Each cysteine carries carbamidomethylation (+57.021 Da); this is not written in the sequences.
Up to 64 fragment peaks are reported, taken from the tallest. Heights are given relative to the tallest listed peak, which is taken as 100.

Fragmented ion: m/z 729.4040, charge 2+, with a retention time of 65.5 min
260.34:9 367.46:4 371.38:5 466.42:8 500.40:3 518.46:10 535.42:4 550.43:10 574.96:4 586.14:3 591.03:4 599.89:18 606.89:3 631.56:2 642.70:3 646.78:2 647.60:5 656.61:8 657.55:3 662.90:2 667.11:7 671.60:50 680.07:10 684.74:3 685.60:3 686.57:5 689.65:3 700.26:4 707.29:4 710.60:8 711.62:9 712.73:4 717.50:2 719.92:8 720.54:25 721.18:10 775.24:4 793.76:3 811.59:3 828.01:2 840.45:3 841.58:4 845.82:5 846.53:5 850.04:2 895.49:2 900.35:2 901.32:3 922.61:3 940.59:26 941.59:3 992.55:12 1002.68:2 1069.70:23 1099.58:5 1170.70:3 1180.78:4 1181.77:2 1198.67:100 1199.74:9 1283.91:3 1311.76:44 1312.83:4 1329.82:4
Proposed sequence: VPLRPFTEEEIK
ID confidence: 0.99
Modified residues: none | Elemental formula: C67H108N16O20 | Precursor error: +0.6 ppm | Share of listed intensity explained: 63% | Bonds covered: 10 of 11 | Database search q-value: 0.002 | Protein: Damage-control phosphatase YMR027W (YMR027W, Q04371) | Measured neutral mass: 1456.793 Da
Peak annotations:
260.34 9 y2+
367.46 4 none
371.38 5 y3-H2O+
466.42 8 b4+
500.40 3 y4-H2O+
518.46 10 y4+
535.42 4 none
550.43 10 none
574.96 4 y9++
586.14 3 none
591.03 4 none
599.89 18 b10++
606.89 3 none
631.56 2 none
642.70 3 none
646.78 2 none
647.60 5 none
656.61 8 b11++
657.55 3 none
662.90 2 none
667.11 7 none
671.60 50 none
680.07 10 y11++
684.74 3 none
685.60 3 none
686.57 5 none
689.65 3 none
700.26 4 none
707.29 4 none
710.60 8 b6+
711.62 9 none
712.73 4 none
717.50 2 none
719.92 8 none
720.54 25 prec-H2O++
721.18 10 none
775.24 4 none
793.76 3 none
811.59 3 b7+
828.01 2 none
840.45 3 none
841.58 4 none
845.82 5 none
846.53 5 none
850.04 2 none
895.49 2 y7+
900.35 2 none
901.32 3 none
922.61 3 b8-H2O+
940.59 26 b8+
941.59 3 b8+ isotope
992.55 12 y8+
1002.68 2 none
1069.70 23 b9+
1099.58 5 none
1170.70 3 a10+
1180.78 4 b10-H2O+
1181.77 2 none
1198.67 100 b10+
1199.74 9 b10+ isotope
1283.91 3 none
1311.76 44 b11+
1312.83 4 b11+ isotope
1329.82 4 none

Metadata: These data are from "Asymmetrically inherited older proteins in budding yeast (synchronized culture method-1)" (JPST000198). The material is from Saccharomyces cerevisiae. The study looks for older proteins that are asymmetrically kept by budding yeast mother cells during division. Cells were synchronized in G1 with alpha-factor mating pheromone, then grown through one cycle while newly made proteins were labelled with a stable isotope amino acid. Mother and daughter cells were then separated and analysed in three datasets, each split into fractions. Recorded for this sample: material: mother cells; treatment: alpha-factor synchronization; time: one cell cycle after G1 release; fraction: fraction 6. Enzymatic digestion was performed using trypsin. Instrument: LTQ Orbitrap. Fragments were measured at unit resolution, so match them within 0.5 m/z.